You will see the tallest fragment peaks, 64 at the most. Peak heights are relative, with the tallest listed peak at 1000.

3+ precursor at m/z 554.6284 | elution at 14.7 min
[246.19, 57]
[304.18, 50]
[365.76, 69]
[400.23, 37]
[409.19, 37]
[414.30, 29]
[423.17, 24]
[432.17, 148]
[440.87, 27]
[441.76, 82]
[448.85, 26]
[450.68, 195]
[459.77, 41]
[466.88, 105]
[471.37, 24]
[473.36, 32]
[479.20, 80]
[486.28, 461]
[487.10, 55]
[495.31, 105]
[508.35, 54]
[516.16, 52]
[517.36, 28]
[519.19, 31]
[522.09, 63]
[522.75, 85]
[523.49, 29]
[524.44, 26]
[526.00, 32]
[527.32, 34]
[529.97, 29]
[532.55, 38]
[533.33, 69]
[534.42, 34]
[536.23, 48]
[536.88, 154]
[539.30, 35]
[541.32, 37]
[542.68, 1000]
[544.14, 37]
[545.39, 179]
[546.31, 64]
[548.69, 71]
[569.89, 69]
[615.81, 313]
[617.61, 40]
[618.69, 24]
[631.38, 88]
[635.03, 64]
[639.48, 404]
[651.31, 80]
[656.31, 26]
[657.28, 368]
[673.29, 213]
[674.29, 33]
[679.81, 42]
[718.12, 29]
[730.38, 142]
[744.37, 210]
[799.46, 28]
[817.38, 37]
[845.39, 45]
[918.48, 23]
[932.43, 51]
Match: [TMT6plex]-GQSEVSTAQLQER (prob. 0.99)
Modifications: a TMT 6/10/11-plex tag on the N-terminus; Precursor error: +3.0 ppm; Share of listed intensity explained: 42%; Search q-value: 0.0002; Protein: Growth arrest-specific protein 6 (Gas6, Q61592); Residues: 591-603; Organism: Mus musculus
Interpreted peaks: {"304.18": "y2", "432.17": "y3", "545.39": "y4", "673.29": "y5", "744.37": "y6", "845.39": "y7", "423.17": "y7++", "932.43": "y8", "466.88": "y8++", "631.38": "b4", "730.38": "b5", "817.38": "b6", "409.19": "b6++", "918.48": "b7", "459.77": "b7++", "495.31": "b8++", "615.81": "b10++", "527.32": "y4-H2O", "656.31": "y5-NH3", "450.68": "b7-H2O++", "486.28": "b8-H2O++", "546.31": "y4 13C", "674.29": "y5 13C"}

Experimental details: Taxon: Mus musculus. Cleavage enzyme: trypsin. Setup: LTQ Orbitrap Velos, CID. Fragment m/z values are accurate only to about 0.5.